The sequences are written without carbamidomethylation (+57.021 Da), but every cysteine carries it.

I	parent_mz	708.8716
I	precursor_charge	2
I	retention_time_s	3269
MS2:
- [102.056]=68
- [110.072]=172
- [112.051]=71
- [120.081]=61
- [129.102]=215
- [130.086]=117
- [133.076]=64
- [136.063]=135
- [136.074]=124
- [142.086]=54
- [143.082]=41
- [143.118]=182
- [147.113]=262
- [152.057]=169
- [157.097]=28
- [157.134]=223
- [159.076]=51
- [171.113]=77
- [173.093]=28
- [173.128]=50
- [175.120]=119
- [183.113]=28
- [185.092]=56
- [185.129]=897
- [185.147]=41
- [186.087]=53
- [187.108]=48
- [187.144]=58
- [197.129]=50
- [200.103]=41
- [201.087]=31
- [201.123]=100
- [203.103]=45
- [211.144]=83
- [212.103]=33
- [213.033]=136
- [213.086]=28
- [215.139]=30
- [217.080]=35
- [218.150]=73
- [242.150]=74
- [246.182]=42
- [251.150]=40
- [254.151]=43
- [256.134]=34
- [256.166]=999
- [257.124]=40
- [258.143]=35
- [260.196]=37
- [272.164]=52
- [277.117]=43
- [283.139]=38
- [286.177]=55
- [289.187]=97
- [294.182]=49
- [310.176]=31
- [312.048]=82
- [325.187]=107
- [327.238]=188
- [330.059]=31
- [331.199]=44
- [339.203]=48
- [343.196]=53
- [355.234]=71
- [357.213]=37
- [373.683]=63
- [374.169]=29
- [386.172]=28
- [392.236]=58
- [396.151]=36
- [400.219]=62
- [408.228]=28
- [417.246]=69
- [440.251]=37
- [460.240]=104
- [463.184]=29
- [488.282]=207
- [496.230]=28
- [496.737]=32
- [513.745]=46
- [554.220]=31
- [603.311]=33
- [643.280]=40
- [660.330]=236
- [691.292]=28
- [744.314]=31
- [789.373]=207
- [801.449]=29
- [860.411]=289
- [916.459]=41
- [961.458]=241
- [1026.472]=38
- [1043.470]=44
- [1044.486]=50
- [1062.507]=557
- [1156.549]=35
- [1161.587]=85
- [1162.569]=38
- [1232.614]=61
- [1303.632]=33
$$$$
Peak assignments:
* 102.06 = imm. E
* 129.10 = y1-H2O
* 130.09 = y1-NH3
* 143.08 = internal AA
* 143.12 = internal AV-CO
* 147.11 = y1
* 157.13 = a2
* 171.11 = internal AV
* 173.09 = internal TA
* 185.09 = internal TT-H2O
* 185.13 = b2
* 200.10 = internal AQ
* 201.09 = internal AE
* 201.12 = y2-NH3
* 203.10 = internal TT
* 218.15 = y2
* 242.15 = internal AAV
* 256.17 = b3
* 272.16 = y3-NH3
* 289.19 = y3
* 327.24 = a4
* 343.20 = internal AAVT
* 355.23 = b4
* 400.22 = y4-NH3
* 417.25 = y4
* 488.28 = y5
* 603.31 = y6
* 660.33 = y7
* 789.37 = y8
* 860.41 = y9
* 961.46 = y10
* 1062.51 = y11
* 1232.61 = y13
Best hit: IAAVTTAEGDAQAAK (firm)
Calculated mass: 1415.7256 Da | Mass error: +2.1 ppm | From protein: Mitochondrial prohibitin complex protein 1 (phb-1, Q9BKU4) | Protein positions: 211-225 | Measured neutral mass: 1415.729 Da

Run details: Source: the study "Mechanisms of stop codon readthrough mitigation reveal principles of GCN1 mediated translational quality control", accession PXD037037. Organisms in this study: Caenorhabditis elegans and Homo sapiens. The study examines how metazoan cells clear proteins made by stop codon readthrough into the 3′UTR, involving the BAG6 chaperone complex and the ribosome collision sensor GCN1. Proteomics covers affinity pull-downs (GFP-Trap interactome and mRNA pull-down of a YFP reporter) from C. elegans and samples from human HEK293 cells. Enzyme: trypsin. Recorded with HCD fragmentation (instrument: Q Exactive HF).